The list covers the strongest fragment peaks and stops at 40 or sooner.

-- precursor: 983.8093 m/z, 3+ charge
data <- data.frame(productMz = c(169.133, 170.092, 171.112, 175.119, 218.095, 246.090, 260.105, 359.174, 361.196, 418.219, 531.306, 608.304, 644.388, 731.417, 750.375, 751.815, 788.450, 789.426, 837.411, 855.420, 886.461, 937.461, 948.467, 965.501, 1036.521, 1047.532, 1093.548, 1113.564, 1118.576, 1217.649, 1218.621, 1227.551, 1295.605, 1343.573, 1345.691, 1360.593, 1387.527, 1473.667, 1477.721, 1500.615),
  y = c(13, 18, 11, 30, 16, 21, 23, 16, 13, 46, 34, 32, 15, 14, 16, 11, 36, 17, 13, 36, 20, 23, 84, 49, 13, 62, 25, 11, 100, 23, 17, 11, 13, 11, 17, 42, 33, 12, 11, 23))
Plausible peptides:
1) ISGNLDSPEGGFDAIMQVAVC[+57.0215]GSLIGWR - very high
Modified residues: carbamidomethylation on C21; Elemental formula: C128H201N35O41S2; Theoretical neutral mass: 2948.4161 Da; Precursor error: -3.4 ppm; Bonds covered: 14 of 27; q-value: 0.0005; Precursor neutral mass: 2948.406 Da; Order not shown by the fragments: I1-A14
What each peak is:
y1: 175.119
y2: 361.196
y3: 418.219
y4: 531.306
y5: 644.388
y6: 731.417
y7: 788.450
y8: 948.467
y9: 1047.532
y10: 1118.576
y11: 1217.649
y12: 1345.691
b14: 1360.593
b15: 1473.667
b14-NH3: 1343.573
internal-VA: 171.112
internal-MQ: 260.105
internal-MQV: 359.174

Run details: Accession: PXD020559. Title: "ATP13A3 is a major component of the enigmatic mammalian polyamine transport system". Species of origin: Cricetulus griseus. The sample: strain: CHO cells; material: cells; extract: membrane fraction. Enzyme used for proteolysis: trypsin. Spectra were acquired on Q Exactive HF. These are deconvoluted peaks, so an ion of higher charge, the precursor included, can appear at its 1+ m/z.